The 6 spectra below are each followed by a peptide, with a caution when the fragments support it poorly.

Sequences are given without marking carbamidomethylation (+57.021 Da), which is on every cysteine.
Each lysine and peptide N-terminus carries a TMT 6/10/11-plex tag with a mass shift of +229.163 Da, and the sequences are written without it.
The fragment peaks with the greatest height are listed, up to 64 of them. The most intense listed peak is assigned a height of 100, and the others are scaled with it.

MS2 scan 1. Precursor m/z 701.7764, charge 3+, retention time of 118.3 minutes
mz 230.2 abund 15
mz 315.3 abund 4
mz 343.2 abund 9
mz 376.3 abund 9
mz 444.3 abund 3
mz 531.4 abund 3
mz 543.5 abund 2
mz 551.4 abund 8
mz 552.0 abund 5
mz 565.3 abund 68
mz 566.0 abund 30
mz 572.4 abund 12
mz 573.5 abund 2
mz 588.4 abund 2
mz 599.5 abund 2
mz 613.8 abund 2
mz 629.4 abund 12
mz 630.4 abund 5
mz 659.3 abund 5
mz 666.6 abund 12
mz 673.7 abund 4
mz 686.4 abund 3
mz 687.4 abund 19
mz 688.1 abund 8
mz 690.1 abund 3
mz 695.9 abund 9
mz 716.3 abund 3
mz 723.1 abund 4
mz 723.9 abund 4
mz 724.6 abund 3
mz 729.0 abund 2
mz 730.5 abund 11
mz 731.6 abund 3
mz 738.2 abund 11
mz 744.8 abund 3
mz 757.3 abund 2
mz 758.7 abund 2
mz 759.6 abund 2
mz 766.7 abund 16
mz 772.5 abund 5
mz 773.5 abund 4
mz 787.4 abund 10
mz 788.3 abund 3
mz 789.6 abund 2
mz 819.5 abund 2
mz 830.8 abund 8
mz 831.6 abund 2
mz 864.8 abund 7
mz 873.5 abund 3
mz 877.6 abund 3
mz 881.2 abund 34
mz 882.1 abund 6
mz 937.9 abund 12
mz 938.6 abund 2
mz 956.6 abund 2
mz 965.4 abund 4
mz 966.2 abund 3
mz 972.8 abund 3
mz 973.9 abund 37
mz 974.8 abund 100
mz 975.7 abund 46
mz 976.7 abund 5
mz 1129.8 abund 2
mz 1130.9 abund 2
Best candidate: no reliable match

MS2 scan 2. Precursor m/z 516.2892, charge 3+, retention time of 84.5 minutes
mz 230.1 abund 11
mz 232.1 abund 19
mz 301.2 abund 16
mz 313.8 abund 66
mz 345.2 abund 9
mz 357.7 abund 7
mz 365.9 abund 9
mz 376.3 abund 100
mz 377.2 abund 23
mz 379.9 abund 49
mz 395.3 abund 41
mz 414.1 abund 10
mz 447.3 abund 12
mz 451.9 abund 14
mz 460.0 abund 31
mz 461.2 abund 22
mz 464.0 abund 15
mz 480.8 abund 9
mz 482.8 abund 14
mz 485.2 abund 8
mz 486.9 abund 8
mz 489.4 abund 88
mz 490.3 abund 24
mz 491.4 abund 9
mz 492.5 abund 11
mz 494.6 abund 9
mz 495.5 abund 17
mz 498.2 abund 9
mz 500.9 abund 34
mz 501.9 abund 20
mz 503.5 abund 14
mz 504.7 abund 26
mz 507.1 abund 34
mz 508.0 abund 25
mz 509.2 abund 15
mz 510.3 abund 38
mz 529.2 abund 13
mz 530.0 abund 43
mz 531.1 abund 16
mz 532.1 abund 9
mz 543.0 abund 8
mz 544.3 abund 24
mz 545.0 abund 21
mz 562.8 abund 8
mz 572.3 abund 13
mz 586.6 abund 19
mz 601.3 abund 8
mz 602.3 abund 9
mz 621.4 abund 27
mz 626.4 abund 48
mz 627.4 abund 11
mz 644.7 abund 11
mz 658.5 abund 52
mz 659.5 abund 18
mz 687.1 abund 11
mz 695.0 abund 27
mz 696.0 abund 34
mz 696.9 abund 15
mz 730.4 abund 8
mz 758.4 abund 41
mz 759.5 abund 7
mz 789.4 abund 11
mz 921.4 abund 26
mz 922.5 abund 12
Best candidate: no confident match

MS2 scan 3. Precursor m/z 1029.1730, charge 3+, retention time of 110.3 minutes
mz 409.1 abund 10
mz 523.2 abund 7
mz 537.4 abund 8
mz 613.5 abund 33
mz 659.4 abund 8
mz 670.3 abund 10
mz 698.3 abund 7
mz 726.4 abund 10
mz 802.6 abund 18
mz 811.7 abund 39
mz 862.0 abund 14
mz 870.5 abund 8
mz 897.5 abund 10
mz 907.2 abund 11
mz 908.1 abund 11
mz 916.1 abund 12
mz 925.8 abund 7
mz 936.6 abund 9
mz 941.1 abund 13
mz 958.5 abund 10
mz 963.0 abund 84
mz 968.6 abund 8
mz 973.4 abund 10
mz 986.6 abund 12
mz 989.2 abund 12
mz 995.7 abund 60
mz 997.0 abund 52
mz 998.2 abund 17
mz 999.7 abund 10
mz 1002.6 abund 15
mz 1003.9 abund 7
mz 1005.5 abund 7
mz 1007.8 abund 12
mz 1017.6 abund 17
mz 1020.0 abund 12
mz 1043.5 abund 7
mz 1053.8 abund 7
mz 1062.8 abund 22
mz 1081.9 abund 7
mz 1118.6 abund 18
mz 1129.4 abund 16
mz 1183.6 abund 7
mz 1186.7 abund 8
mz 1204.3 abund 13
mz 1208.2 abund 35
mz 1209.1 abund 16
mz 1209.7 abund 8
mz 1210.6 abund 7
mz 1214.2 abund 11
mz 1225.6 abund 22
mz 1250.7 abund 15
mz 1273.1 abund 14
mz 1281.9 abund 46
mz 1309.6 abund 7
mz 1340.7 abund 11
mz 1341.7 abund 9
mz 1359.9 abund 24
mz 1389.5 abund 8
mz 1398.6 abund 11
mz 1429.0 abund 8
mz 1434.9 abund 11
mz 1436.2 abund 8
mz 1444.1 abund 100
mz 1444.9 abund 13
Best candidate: no reliable match

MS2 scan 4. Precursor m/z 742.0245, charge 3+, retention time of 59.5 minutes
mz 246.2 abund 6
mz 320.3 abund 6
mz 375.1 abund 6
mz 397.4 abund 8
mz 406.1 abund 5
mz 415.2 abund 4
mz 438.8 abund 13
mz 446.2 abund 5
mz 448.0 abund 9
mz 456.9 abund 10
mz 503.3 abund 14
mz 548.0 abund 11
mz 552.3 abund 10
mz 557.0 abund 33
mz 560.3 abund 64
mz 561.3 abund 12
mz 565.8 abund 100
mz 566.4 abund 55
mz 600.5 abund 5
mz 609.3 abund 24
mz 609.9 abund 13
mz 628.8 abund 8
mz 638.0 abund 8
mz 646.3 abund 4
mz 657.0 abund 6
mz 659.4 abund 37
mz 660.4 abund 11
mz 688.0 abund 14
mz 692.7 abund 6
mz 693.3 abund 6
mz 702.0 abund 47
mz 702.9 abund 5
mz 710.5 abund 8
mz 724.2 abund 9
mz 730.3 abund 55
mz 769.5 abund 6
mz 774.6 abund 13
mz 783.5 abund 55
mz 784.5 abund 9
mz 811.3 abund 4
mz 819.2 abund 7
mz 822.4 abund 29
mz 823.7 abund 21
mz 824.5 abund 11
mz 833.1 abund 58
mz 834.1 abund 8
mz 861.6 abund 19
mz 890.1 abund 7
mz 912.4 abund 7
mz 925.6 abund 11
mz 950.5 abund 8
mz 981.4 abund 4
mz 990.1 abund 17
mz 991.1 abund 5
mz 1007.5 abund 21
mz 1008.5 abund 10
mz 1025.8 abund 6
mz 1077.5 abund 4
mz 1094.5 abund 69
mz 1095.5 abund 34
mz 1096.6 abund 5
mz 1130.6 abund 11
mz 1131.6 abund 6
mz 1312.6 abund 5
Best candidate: unidentified

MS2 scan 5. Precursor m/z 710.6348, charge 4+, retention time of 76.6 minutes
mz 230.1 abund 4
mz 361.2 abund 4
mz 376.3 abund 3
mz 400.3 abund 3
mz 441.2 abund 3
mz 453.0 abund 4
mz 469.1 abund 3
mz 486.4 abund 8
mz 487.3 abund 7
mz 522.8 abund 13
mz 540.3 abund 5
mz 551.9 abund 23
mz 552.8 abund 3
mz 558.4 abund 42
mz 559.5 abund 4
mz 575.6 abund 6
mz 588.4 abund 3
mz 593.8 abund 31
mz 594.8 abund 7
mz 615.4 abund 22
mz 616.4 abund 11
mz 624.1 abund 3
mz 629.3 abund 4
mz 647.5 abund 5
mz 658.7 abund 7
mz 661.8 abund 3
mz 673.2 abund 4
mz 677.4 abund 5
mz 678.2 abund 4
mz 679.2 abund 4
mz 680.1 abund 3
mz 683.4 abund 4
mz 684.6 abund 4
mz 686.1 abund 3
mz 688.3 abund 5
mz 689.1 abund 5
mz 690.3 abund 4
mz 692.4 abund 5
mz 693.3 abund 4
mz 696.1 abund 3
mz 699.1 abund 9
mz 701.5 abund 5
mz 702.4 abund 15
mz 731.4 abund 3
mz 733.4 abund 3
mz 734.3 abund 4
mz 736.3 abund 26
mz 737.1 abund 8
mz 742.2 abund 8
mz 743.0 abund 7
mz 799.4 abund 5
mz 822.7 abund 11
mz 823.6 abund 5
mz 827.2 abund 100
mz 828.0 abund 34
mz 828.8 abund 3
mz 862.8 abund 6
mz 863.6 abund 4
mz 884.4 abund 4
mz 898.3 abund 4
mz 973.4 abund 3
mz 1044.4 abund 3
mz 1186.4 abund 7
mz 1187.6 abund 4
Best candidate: no confident match

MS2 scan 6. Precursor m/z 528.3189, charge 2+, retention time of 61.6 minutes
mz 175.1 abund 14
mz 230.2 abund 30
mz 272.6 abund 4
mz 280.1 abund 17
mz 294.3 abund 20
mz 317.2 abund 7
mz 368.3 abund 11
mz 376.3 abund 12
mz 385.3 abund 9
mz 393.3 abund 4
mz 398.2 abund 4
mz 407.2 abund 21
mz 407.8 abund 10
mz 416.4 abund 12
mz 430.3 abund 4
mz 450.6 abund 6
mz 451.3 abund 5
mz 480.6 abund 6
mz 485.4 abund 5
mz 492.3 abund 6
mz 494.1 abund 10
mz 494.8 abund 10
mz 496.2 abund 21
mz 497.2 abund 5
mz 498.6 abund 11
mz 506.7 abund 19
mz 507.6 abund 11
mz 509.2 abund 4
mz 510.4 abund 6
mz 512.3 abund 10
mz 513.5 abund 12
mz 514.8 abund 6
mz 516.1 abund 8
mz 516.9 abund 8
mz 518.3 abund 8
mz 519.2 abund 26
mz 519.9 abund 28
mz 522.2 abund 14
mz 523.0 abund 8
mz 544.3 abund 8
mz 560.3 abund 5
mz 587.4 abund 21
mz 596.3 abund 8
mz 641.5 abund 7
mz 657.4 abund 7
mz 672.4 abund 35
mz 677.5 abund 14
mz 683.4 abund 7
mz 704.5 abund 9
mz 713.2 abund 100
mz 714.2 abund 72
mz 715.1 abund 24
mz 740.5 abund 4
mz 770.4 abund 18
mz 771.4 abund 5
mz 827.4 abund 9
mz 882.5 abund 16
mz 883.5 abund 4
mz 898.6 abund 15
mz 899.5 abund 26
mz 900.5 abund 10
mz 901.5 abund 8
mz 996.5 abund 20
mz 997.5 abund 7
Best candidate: unknown

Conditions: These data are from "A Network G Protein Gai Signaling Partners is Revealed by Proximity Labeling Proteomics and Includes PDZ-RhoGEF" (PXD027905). Source organism: Homo sapiens. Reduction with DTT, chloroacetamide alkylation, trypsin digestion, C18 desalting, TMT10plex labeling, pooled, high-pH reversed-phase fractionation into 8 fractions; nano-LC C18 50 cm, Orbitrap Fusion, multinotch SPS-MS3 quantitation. For digestion, trypsin was used. These are CID spectra acquired on Orbitrap Fusion. Expect fragment mass errors of up to 0.5 m/z.